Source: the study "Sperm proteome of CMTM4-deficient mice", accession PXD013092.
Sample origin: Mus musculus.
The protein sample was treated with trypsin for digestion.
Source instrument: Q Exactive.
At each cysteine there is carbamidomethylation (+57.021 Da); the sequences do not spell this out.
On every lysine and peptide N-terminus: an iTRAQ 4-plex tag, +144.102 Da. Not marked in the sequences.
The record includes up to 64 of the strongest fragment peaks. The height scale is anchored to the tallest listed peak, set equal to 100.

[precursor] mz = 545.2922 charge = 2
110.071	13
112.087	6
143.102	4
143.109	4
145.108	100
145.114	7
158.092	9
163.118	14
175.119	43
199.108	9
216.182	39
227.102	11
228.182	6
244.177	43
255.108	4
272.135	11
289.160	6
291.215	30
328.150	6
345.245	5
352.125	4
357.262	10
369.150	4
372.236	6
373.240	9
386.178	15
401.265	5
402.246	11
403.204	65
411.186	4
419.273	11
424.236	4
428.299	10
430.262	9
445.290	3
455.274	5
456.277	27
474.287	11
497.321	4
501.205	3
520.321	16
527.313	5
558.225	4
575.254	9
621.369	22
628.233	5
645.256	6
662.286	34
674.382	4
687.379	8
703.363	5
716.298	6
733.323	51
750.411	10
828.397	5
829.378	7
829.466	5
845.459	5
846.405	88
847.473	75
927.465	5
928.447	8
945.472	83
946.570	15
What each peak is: y1 +R (175.12), y2 +N (289.16), y3 +N (403.20), y5 +GD (575.25), y6 +S (662.29), y7 +A (733.32), y8 +L (846.41), b1 +V (244.18), b2 +L (357.26), b3 +A (428.30), b6 +SGD (687.38), y1-NH3 (158.09), y2-NH3 (272.14), y3-NH3 (386.18), y4-NH3 (501.21), y5-NH3 (558.23), y6-NH3 (645.26), y7-NH3 (716.30), y8-H2O (828.40), y8-NH3 (829.38), b4-H2O (497.32), a1 (216.18), immonium R-NH3 (112.09), whole tag (145.11)
Assignment: VLASGDNNR
Confidence: near certain, 99%
Mods: only the fixed ones
Precursor mass error: +0.2 ppm
Protein: Lysosomal phospholipase A and acyltransferase (Pla2g15, Q8VEB4)
Location: 239-247
Neutral mass: 1088.570 Da